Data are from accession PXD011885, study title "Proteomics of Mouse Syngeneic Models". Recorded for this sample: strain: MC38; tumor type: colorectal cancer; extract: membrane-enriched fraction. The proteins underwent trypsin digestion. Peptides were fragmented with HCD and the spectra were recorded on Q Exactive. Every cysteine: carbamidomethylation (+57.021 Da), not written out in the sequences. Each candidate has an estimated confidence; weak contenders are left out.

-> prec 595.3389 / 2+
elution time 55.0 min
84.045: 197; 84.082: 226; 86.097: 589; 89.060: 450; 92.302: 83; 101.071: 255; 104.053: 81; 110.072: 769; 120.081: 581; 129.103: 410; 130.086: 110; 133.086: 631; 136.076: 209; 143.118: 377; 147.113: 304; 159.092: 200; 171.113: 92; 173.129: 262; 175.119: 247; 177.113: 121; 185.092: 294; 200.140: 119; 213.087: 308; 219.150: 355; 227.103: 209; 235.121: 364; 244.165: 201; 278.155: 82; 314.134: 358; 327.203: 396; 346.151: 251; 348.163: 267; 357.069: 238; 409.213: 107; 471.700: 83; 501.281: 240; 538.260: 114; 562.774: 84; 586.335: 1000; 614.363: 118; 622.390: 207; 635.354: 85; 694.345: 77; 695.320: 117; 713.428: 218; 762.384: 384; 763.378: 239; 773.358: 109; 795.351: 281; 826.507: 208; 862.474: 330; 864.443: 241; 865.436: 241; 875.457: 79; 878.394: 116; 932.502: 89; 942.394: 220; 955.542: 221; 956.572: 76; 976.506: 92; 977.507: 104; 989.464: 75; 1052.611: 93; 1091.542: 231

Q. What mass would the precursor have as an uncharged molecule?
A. Neutral mass = 2 × (m/z − 1.00728) = 1188.663 Da.

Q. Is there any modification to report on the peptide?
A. None.

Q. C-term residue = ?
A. Arginine [R].

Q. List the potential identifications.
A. HPEIVIATPGR
Conf.: near certain
Next best: none

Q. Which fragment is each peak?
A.
- immonium E-18, 84.045
- immonium L/I, 86.097
- immonium H, 110.072
- y1, 175.119
- b2, 235.121
- b3-18, 346.151
- y5, 501.281
- p-18^2, 586.335
- y6, 614.363
- y7, 713.428
- y8, 826.507
- y9, 955.542
- y10, 1052.611

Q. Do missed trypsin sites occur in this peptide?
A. No.

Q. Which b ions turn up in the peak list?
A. b2.

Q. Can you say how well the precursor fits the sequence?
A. The error is +1.5 ppm, given a calculated m/z of 595.3380.